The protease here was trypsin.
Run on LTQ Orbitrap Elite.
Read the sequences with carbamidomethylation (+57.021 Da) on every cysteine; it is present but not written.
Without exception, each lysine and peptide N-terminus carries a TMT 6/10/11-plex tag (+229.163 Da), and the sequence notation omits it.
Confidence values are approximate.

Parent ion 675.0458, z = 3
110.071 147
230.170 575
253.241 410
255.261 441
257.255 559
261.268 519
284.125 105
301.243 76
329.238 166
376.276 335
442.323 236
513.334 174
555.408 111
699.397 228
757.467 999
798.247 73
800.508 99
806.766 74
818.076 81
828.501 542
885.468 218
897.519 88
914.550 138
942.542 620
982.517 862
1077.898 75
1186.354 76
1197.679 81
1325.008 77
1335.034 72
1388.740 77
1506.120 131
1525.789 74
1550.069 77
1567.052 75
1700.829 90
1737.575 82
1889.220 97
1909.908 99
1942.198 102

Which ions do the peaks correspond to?
376.276 y1
513.334 y2
699.397 y4
885.468 y6
982.517 y7
329.238 b1
442.323 b2
555.408 b3
757.467 b5
828.501 b6
942.542 b7
301.243 a1
800.508 a6
914.550 a7
284.125 PGE internal
110.071 Imm-H
230.170 whole tag

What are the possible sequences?
VILSDANVPGEGEHK (very strong, 99%)

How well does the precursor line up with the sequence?
The m/z calculates to 675.0457, so the error is +0.2 ppm.

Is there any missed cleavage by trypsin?
No missed sites.

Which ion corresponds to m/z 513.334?
The ion observed at m/z 513.334 is y2. It represents the last 2 residues (HK), charge 1+.

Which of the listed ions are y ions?
y1, y2, y4, y6 and y7.